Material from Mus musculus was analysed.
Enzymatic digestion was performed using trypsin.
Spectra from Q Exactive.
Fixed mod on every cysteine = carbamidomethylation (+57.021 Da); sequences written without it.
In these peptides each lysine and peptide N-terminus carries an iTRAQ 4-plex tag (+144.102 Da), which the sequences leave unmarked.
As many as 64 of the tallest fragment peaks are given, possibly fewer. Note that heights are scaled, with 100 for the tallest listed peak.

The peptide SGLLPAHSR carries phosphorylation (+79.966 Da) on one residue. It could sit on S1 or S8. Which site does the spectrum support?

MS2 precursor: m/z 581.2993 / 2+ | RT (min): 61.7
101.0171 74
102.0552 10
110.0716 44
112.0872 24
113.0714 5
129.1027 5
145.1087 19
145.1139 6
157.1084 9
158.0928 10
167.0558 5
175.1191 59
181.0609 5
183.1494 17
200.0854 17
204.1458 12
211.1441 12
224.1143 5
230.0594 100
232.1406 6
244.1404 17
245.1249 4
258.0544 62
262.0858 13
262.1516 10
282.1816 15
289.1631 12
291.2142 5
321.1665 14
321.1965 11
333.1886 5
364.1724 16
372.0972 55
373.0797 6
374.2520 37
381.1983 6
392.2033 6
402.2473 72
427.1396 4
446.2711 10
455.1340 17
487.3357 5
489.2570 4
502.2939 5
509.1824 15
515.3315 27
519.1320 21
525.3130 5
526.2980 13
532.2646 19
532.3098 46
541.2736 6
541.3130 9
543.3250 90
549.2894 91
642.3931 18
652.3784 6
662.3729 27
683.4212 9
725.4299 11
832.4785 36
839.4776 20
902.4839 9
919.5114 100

S8, not S1, is consistent with b2 at 289.1631, b3 at 402.2473 and b4 at 515.3315. Site assignment: S8 (SGLLPAHS[Phospho]R).

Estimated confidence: 0.99
What each peak is: 110.0716 -> H immonium, 112.0872 -> R-NH3 immonium, 145.1087 -> whole tag, 157.1084 -> y1-H2O, 158.0928 -> y1-NH3, 175.1191 -> y1, 204.1458 -> a1, 232.1406 -> b1, 244.1404 -> y2-H3PO4, 282.1816 -> LPA internal, 289.1631 -> b2, 374.2520 -> a3, 381.1983 -> y3-H3PO4, 402.2473 -> b3, 487.3357 -> a4, 515.3315 -> b4, 532.3098 -> precursor-H3PO4^2, 549.2894 -> y5-H3PO4, 662.3729 -> y6-H3PO4, 683.4212 -> b6, 832.4785 -> y8-H3PO4